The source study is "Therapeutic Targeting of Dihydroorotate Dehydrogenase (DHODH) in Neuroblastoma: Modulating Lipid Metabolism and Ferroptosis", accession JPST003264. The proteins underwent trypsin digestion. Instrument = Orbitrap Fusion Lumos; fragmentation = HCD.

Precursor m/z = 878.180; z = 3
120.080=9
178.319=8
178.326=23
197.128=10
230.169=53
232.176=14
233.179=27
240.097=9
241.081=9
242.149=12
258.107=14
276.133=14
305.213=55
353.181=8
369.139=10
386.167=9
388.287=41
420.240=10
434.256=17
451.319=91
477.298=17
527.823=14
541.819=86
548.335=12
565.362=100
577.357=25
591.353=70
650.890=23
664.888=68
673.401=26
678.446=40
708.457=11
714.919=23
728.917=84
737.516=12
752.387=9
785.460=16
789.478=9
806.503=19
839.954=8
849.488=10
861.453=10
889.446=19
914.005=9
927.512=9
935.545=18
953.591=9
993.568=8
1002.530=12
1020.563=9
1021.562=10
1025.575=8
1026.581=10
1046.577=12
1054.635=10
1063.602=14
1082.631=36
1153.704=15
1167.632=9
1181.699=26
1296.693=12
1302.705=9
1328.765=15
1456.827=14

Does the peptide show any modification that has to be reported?
Yes, the peptide carries a TMTpro tag on the N-terminus, a TMTpro tag on K1 and a TMTpro tag on K14.

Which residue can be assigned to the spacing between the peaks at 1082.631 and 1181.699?
The difference is 99.068, which corresponds to valine (V), residue mass 99.068.

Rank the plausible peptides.
1. [+304.2071]-K[+304.2071]SEEVFQLQEQINK[+304.2071], 90%

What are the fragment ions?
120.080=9 F immonium
178.319=8 ?
178.326=23 ?
197.128=10 ?
230.169=53 ?
232.176=14 ?
233.179=27 ?
240.097=9 internal QE-H2O
241.081=9 ?
242.149=12 internal QL
258.107=14 internal QE
276.133=14 internal FQ
305.213=55 tag ion
353.181=8 ?
369.139=10 ?
386.167=9 internal QEQ
388.287=41 ?
420.240=10 ?
434.256=17 ?
451.319=91 y1
477.298=17 b3²⁺
527.823=14 ?
541.819=86 b4²⁺
548.335=12 y2-NH3
565.362=100 y2
577.357=25 ?
591.353=70 b5²⁺
650.890=23 ?
664.888=68 b6²⁺
673.401=26 ?
678.446=40 y3
708.457=11 ?
714.919=23 ?
728.917=84 b7²⁺
737.516=12 b1
752.387=9 ?
785.460=16 b8²⁺
789.478=9 y4-NH3
806.503=19 y4
839.954=8 ?
849.488=10 b9²⁺
861.453=10 ?
889.446=19 ?
914.005=9 b10²⁺
927.512=9 ?
935.545=18 y5
953.591=9 b3
993.568=8 ?
1002.530=12 ?
1020.563=9 ?
1021.562=10 ?
1025.575=8 b12-H2O²⁺
1026.581=10 ?
1046.577=12 y6-NH3
1054.635=10 a4
1063.602=14 y6
1082.631=36 b4
1153.704=15 a5
1167.632=9 ?
1181.699=26 b5
1296.693=12 ?
1302.705=9 ?
1328.765=15 b6
1456.827=14 b7

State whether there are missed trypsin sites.
The enzyme failed to cut after K1, giving a count of 1.

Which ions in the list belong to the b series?
b1, b3, b4, b5, b6, b7, b8, b9 and b10.